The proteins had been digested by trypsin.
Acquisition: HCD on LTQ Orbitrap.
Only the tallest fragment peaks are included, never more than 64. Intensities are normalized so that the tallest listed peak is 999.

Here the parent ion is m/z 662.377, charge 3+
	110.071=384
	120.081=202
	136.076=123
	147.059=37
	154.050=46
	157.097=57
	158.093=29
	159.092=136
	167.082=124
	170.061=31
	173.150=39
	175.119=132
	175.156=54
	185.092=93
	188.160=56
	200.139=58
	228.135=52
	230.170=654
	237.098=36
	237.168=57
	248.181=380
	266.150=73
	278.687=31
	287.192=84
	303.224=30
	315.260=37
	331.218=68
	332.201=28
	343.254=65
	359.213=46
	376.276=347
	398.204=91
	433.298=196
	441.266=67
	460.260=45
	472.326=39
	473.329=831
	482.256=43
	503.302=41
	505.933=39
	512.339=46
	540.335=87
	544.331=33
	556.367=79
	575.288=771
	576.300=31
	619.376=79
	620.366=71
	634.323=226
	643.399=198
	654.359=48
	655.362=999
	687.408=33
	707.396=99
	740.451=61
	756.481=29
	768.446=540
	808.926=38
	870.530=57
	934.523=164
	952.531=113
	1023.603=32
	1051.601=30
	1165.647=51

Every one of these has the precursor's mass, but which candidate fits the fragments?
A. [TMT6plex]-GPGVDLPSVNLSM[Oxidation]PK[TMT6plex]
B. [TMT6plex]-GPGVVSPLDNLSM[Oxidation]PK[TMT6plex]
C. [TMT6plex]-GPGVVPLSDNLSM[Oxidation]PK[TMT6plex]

Option A.

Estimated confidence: 99%
Matched peaks: 376.276 (y1+), 473.329 (y2+), 237.168 (y2++), 620.366 (y3+), 707.396 (y4+), 934.523 (y6+), 287.192 (b1+), 441.266 (b3+), 540.335 (b4+), 655.362 (b5+), 768.446 (b6+), 952.531 (b8+), 1051.601 (b9+), 1165.647 (b10+), 556.367 (y3-CH4SO+), 643.399 (y4-CH4SO+), 756.481 (y5-CH4SO+), 870.530 (y6-CH4SO+), 512.339 (a4+), 740.451 (a6+), 1023.603 (a9+), 398.204 (PSVN internal), 230.170 (intact tag)